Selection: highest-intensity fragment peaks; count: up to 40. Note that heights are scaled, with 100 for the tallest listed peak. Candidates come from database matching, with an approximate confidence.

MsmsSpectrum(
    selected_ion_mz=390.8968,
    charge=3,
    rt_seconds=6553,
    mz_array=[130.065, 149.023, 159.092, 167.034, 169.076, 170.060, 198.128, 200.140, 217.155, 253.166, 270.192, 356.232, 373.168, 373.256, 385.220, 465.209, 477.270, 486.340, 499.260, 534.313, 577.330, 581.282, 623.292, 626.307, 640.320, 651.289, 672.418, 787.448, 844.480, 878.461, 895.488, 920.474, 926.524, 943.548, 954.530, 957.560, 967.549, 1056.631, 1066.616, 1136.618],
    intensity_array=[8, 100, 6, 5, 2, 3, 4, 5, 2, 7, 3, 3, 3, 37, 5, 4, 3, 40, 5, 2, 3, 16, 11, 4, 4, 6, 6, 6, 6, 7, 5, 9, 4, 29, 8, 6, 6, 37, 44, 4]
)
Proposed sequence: NLRDWLRVV [confident]
Modifications: none; Monoisotopic mass: 1169.6669 Da; Precursor error: +1.4 ppm; Cleavages seen: 7 of 8; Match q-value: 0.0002; Order not shown by the fragments: none
Marked peaks:
m/z 486.340: y4
m/z 1056.631: y8
m/z 373.256: y3
m/z 943.548: y7
m/z 954.530: b7
m/z 159.092: imm. W
m/z 672.418: y5
m/z 787.448: y6
m/z 200.140: a2
m/z 385.220: p-NH3(3+)
m/z 499.260: b4
m/z 926.524: y7-NH3
m/z 270.192: int LR
m/z 356.232: y3-NH3
m/z 217.155: y2

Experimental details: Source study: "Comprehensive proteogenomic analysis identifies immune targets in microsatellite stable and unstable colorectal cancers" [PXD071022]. Sample organism: Homo sapiens. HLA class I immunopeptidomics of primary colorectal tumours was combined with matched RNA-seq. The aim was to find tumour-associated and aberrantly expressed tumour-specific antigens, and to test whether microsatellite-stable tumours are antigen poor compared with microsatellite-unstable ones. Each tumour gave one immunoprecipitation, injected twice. The sample: material: primary tumor tissue (colon); clinical group: colorectal adenocarcinoma; extract: HLA class I peptides (W6/32 immunoprecipitation). Which protease was used? None; the peptides were measured undigested. Which instrument? Orbitrap Ascend.